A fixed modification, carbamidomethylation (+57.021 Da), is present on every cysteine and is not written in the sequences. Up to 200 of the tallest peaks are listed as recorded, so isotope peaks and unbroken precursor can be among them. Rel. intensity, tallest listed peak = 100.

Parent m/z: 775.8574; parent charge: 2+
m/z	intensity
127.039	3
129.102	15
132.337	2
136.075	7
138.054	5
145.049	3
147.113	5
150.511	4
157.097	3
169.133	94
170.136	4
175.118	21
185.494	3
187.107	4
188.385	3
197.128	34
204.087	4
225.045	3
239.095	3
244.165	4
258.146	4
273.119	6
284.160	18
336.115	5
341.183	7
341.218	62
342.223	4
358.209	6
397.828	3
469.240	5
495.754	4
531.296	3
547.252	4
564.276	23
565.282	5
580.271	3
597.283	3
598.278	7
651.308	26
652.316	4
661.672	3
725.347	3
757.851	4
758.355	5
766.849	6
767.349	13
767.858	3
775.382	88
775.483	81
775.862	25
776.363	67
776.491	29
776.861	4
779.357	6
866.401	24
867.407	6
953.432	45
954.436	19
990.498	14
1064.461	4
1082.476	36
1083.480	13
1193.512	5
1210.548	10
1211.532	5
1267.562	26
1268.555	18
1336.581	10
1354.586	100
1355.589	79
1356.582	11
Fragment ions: y1 +R (175.12) | y4 +PYE (564.28) | y5 +S (651.31) | y7 +SQ (866.40) | y8 +S (953.43) | y9 +E (1082.48) | y11 +GQ (1267.56) | y12 +S (1354.59) | b2 +PV (197.13) | b3 +S (284.16) | b4 +G (341.18) | b5 +Q (469.24) | b6 +E (598.28) | y4-NH3 (547.25) | y9-H2O (1064.46) | y10-NH3 (1193.51) | y12-H2O (1336.58) | b6-H2O (580.27) | a2 (169.13) | precursor-H2O++ (766.85) | precursor-NH3++ (767.35) | precursor++ (775.86) | internal-VS (187.11) | internal-SGQ (273.12) | imm Y (136.08) | a2 13C (170.14) | y4 13C (565.28) | y5 13C (652.32) | precursor-NH3++ 13C (767.86) | y7 13C (867.41) | y8 13C (954.44) | y9 13C (1083.48) | y11 13C (1268.56) | y12 13C (1355.59) | y12 13C2 (1356.58)
First choice: PVSGQESSQSPYER [99%]
Chemical formula: C64H99N19O26 | Calculated mass: 1549.7009 Da | Share of listed intensity explained: 60% | Bond coverage: 9 of 13 | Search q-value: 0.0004 | Protein: Protein transport protein Sec31A (Sec31a, Q3UPL0) | Protein positions: 792-805 | Species: Mus musculus | Order taken from the database: P1-V2, S8-Q9, P11-E13

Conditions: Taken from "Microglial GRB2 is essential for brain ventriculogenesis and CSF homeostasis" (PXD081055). The sample was obtained from Mus musculus. Proteolysis was carried out with trypsin. MS2 spectra: HCD, acquired on Q Exactive Plus.